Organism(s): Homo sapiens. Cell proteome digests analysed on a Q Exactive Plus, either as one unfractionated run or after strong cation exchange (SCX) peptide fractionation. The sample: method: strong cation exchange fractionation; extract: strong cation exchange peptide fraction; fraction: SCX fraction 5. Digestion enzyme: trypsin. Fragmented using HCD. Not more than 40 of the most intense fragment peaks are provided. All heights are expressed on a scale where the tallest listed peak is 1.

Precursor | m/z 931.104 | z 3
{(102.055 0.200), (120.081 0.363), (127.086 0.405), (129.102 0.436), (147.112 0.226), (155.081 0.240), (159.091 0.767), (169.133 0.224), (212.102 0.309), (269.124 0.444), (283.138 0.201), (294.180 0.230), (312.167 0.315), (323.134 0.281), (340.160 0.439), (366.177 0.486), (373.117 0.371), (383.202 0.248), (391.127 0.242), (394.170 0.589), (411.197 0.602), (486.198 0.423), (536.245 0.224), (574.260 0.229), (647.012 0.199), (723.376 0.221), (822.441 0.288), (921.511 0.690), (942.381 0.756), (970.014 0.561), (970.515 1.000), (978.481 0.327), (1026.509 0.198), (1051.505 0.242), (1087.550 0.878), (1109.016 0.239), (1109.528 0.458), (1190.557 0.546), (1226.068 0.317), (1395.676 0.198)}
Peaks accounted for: 147.112 = y1+, 294.180 = y2+, 1395.676 = y13+, 1051.505 = y20++, 1109.016 = y21++, 1190.557 = y22++, 1226.068 = y23++, 155.081 = b2+, 269.124 = b3+, 340.160 = b4+, 411.197 = b5+, 574.260 = b6+, 129.102 = y1-H2O+, 323.134 = b4-NH3+, 394.170 = b5-NH3+, 127.086 = a2+, 312.167 = a4+, 383.202 = a5+, 283.138 = internal PNA, 102.055 = imm E, 120.081 = imm F
Ranking: {"GPNAAYDFSQAATTGELAANKSEMAFK isolated at M+1": "fairly high, 90%"}
Modified residues: none | Elemental formula: C121H184N32O42S | Monoisotopic mass: 2789.2967 Da | Intensity explained: 45% | Protein: Melanoma-associated antigen D1 (MAGED1, Q9Y5V3) | Precursor neutral mass: 2790.290 Da (M+1 peak) | Stretches of unproven order: G1-P2, F8-T14, G15-A25